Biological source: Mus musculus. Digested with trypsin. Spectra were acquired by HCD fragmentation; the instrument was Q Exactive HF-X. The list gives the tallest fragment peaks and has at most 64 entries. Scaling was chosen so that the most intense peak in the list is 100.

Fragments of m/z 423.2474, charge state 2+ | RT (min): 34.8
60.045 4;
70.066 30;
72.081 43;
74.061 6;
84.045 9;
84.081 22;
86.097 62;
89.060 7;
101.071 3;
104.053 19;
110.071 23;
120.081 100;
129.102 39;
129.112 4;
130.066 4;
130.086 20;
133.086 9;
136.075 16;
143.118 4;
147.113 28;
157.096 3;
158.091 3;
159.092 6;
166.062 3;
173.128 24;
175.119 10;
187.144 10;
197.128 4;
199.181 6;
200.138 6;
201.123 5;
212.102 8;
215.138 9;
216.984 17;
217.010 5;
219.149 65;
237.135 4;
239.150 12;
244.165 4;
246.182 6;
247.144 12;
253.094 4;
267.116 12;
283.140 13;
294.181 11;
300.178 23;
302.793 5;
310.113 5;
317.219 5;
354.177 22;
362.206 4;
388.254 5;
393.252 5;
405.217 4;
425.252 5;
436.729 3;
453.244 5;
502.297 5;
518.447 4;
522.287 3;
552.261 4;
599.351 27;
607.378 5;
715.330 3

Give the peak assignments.
y1 (147.113), y2 (246.182), y3 (317.219), y4 (388.254), y5 (502.297), y6 (599.351), y6²⁺ (300.178), b2 (247.144), y1-H2O (129.102), y1-NH3 (130.086), a2 (219.149), int(PN) (212.102), int(PNA) (283.140), int(PNAA) (354.177), int(PNAAV) (453.244), imm. P (70.066), imm. V (72.081), imm. K-NH3 (84.081), imm. F (120.081)

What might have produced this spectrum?
#1 VFPNAAVK (confidence 0.99)

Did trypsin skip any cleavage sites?
The peptide contains none.